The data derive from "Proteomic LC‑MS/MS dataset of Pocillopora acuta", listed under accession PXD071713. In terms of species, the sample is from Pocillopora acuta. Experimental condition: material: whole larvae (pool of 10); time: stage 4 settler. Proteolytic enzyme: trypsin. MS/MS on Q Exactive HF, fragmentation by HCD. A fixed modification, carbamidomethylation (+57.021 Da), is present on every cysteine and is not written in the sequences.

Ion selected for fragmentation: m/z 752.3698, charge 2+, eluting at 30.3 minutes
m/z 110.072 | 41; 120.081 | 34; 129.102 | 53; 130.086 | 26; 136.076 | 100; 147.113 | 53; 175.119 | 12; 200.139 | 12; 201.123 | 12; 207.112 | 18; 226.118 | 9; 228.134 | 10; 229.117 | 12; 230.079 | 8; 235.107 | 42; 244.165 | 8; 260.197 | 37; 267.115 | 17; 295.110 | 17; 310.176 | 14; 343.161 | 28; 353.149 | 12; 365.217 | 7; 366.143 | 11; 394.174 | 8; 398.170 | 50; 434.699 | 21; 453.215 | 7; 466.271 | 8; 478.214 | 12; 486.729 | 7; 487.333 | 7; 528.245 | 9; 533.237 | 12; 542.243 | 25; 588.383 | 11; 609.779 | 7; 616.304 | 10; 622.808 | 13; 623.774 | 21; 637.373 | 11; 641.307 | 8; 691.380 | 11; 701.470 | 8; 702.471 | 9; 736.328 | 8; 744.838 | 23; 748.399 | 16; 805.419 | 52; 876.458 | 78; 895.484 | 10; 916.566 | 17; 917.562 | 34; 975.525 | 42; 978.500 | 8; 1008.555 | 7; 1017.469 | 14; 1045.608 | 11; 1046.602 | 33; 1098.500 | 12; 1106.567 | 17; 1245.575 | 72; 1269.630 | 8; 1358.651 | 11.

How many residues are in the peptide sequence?
14 amino acid residues.

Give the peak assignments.
imm F 120.081, y1-H2O 129.102, y1-NH3 130.086, imm Y 136.076, y1 147.113, y2-H2O 200.139, y2-NH3 201.123, a2 207.112, int PQ 226.118, int VAG 228.134, b2 235.107, int YM-CO 267.115, int YM 295.110, y3 365.217, b3 398.170, y4 466.271, y6 691.380, y7 748.399, y8 805.419, y9 876.458, y10 975.525, y11 1106.567, y12 1269.630

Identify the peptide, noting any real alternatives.
* YAYMVAGGPQTFAK (99%)
Likely also present: IDNLESQLTALRK (2+, m/z 750.92): b2 229.117, b3 343.161, y4 487.333, y5 588.383, y6 701.470